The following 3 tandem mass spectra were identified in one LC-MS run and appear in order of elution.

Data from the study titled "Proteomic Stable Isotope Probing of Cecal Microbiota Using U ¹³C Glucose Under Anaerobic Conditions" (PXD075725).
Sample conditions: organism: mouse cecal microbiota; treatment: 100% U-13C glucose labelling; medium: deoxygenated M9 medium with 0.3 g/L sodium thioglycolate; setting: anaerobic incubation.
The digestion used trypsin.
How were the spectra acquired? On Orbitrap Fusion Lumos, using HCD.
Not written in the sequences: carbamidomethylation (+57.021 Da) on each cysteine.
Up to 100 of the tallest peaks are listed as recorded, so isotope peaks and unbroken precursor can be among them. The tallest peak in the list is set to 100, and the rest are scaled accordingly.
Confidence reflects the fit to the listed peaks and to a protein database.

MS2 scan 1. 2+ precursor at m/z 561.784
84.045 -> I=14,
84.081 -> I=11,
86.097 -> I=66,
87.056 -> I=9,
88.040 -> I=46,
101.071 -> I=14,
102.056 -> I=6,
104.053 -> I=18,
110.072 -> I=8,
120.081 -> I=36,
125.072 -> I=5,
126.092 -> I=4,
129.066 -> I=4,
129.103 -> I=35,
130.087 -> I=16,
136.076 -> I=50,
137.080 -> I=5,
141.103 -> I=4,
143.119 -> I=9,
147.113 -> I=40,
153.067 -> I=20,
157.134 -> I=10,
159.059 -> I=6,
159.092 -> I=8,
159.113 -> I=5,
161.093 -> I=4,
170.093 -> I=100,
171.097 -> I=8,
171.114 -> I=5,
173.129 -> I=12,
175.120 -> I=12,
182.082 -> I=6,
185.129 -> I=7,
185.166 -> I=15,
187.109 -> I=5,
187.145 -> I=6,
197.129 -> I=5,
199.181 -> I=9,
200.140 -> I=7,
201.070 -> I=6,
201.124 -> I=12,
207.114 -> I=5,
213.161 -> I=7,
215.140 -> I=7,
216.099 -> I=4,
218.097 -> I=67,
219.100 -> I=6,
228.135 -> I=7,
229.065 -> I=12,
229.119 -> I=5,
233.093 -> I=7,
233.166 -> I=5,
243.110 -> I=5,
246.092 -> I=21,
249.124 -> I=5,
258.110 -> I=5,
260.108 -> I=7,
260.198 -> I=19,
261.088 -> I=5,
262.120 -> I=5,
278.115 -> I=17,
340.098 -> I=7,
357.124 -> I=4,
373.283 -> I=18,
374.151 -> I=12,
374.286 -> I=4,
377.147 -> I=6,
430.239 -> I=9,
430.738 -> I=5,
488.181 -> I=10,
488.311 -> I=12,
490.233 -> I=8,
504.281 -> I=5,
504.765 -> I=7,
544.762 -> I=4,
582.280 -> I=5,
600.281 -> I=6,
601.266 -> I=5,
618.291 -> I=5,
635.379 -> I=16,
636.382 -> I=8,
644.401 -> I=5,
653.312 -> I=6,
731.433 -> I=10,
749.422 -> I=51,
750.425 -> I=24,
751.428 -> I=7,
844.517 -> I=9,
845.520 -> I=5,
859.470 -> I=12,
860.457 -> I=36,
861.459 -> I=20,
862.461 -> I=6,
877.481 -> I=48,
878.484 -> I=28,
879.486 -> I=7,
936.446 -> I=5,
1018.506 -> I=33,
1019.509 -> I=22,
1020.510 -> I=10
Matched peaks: {"147.113": "y1", "260.198": "y2", "373.283": "y3", "488.311": "y4", "635.379": "y5", "749.422": "y6", "877.481": "y7", "504.765": "y8^2", "246.092": "b2", "374.151": "b3", "129.103": "y1-18", "130.087": "y1-17", "859.470": "y7-18", "860.457": "y7-17", "430.239": "y7-18^2", "229.065": "b2-17", "357.124": "b3-17", "87.056": "a1", "218.097": "a2", "201.124": "DL-28 internal", "229.119": "DL internal", "243.110": "QN internal", "260.108": "MQ internal", "262.120": "NF internal", "377.147": "NFD internal", "490.233": "NFDL internal", "84.045": "imm Q-17", "84.081": "imm K-17", "86.097": "imm L/I", "88.040": "imm D", "101.071": "imm Q", "104.053": "imm M", "120.081": "imm F", "219.100": "a2+i", "374.286": "y3+i", "430.738": "y7-18^2+i", "636.382": "y5+i", "750.425": "y6+i", "751.428": "y6+2i", "861.459": "y7-17+i", "862.461": "y7-17+2i", "878.484": "y7+i", "879.486": "y7+2i"}
Suggested sequence: NMQNFDLLK
Confidence: 99%
Modified residues: none
Monoisotopic mass: 1121.5539 Da
Order not shown by the fragments: none

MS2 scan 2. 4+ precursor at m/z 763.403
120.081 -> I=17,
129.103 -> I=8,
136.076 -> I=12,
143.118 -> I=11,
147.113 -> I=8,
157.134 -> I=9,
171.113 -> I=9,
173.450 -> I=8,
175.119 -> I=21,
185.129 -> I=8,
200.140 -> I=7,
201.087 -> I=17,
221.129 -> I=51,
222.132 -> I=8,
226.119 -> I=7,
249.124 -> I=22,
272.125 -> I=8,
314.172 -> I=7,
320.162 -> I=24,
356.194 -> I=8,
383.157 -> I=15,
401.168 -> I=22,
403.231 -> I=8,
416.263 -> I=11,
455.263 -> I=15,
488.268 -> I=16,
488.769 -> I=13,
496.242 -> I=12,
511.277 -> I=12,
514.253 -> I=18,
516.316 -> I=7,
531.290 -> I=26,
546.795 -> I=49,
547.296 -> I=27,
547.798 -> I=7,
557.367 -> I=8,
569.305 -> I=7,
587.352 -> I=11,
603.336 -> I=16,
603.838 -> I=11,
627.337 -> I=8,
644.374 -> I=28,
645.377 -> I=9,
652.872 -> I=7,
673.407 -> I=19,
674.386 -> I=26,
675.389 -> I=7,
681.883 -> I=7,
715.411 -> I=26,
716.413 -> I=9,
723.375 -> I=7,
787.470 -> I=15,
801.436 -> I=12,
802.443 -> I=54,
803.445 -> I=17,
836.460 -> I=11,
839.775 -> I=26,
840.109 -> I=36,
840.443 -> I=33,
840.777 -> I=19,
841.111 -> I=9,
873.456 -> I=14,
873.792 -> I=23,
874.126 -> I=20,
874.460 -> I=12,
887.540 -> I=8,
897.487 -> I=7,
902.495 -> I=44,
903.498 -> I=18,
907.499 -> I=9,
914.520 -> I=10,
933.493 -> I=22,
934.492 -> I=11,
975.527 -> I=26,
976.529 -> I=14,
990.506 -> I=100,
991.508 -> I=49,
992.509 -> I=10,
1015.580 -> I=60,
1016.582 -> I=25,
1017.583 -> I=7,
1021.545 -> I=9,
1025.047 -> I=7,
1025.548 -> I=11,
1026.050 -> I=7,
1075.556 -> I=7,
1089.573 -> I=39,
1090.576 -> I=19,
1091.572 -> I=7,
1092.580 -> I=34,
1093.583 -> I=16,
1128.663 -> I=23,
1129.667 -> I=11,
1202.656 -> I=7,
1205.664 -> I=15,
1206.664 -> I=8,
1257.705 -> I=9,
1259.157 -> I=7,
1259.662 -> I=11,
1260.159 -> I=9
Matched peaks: {"147.113": "y1", "673.407": "y6", "887.540": "y8", "1025.047": "y19^2", "1259.157": "y23^2", "839.775": "y23^3", "873.456": "y24^3", "249.124": "b2", "320.162": "b3", "129.103": "y1-18", "221.129": "a2", "120.081": "imm F", "222.132": "a2+i", "840.109": "y23^3+i", "840.443": "y23^3+2i", "840.777": "y23^3+3i", "873.792": "y24^3+i", "874.126": "y24^3+2i", "874.460": "y24^3+3i", "1025.548": "y19^2+i", "1026.050": "y19^2+2i", "1259.662": "y23^2+i", "1260.159": "y23^2+2i"}
Suggested sequence: TFALTPEEIANAPKEFEGFATLPLMGKK
Confidence: 90%
Modified residues: none
Monoisotopic mass: 3049.5834 Da
Order not shown by the fragments: T1-F2, P6-I9, A10-A20, T21-L22, P23-K27

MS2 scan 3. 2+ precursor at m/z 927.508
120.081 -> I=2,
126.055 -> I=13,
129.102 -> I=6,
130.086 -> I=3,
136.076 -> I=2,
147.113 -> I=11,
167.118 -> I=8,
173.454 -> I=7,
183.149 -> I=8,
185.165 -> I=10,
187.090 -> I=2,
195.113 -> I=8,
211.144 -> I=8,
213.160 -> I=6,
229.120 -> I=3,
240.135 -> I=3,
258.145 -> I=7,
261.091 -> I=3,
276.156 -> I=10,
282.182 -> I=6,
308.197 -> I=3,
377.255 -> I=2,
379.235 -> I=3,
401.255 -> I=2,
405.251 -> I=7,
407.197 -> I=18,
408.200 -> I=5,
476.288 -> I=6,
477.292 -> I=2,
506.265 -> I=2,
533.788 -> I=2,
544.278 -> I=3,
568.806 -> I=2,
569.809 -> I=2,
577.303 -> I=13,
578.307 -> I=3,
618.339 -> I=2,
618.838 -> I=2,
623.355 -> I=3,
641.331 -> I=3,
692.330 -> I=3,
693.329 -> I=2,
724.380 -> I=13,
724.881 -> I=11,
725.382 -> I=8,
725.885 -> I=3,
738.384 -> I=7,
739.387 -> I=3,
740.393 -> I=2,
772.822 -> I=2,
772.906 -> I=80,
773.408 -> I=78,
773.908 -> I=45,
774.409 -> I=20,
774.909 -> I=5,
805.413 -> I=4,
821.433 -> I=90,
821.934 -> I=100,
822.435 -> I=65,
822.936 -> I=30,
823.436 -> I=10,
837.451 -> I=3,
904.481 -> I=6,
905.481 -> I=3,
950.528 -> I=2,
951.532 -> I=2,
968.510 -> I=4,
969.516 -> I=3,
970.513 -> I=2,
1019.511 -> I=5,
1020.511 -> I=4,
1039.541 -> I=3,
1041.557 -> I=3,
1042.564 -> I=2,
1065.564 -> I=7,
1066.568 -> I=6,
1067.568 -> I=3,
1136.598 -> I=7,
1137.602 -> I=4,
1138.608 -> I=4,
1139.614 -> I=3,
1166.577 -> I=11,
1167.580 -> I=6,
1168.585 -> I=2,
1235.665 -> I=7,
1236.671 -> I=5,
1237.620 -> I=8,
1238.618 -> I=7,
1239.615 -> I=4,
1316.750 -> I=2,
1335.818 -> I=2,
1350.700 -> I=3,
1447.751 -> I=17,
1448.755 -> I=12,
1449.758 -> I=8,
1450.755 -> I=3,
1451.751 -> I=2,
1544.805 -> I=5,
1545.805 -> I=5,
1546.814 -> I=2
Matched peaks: {"147.113": "y1", "276.156": "y2", "407.197": "y3", "506.265": "y4", "577.303": "y5", "692.330": "y6", "805.413": "y7", "904.481": "y8", "1019.511": "y9", "1166.577": "y10", "1237.620": "y11", "1350.700": "y12", "1447.751": "y13", "724.380": "y13^2", "1544.805": "y14", "772.906": "y14^2", "821.433": "y15^2", "213.160": "b2", "950.528": "b9", "129.102": "y1-18", "130.086": "y1-17", "258.145": "y2-18", "185.165": "a2", "167.118": "PP-28 internal", "183.149": "PL-28 internal", "195.113": "PP internal", "211.144": "PL internal", "229.120": "LD internal", "261.091": "ME internal", "282.182": "PLA internal", "308.197": "PPL internal", "379.235": "PPLA internal", "405.251": "PPPL internal", "476.288": "PPPLA internal", "544.278": "PLAFD internal", "623.355": "PPPLAF internal", "641.331": "PPLAFD internal", "120.081": "imm F", "408.200": "y3+i", "477.292": "PPPLA internal+i", "578.307": "y5+i", "693.329": "y6+i", "724.881": "y13^2+i", "725.382": "y13^2+2i", "725.885": "y13^2+3i", "773.408": "y14^2+i", "773.908": "y14^2+2i", "774.409": "y14^2+3i", "821.934": "y15^2+i", "822.435": "y15^2+2i", "822.936": "y15^2+3i", "905.481": "y8+i", "951.532": "b9+i", "1020.511": "y9+i", "1167.580": "y10+i", "1168.585": "y10+2i", "1238.618": "y11+i", "1239.615": "y11+2i", "1448.755": "y13+i", "1449.758": "y13+2i", "1450.755": "y13+3i", "1545.805": "y14+i", "1546.814": "y14+2i"}
Suggested sequence: LVPPPLAFDVLDAVMEK
Confidence: 99%
Modified residues: none
Monoisotopic mass: 1853.0009 Da
Order not shown by the fragments: L1-V2